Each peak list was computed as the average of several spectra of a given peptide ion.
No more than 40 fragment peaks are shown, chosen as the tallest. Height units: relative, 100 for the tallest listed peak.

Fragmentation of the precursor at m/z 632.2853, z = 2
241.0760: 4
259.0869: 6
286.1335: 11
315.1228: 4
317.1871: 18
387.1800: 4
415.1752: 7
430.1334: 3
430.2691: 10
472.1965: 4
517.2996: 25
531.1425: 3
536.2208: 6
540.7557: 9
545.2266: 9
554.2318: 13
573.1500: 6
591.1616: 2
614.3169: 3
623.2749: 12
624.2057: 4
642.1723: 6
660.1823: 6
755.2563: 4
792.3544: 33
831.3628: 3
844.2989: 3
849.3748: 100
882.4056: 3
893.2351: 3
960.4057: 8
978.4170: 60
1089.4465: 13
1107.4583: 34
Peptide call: GVEEGC[Carbamidomethyl]DSIAAR
Estimated confidence: almost certain, 99%
Formula: C49H82N16O21S
Share of listed intensity explained: 86%
Marked peaks: 317.1871: y3 | 430.2691: y4 | 517.2996: y5 | 792.3544: y7 | 849.3748: y8 | 978.4170: y9 | 1107.4583: y10 | 554.2318: y10 2+ | 286.1335: b3 | 415.1752: b4 | 472.1965: b5 | 1089.4465: b11 | 614.3169: y6-H2O | 831.3628: y8-H2O | 960.4057: y9-H2O | 545.2266: y10-H2O 2+ | 387.1800: a4 | 623.2749: precursor-H2O 2+ | 241.0760: EE-H2O internal | 259.0869: EE internal

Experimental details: The sample was prepared from Zea mays. Fragmentation | CID.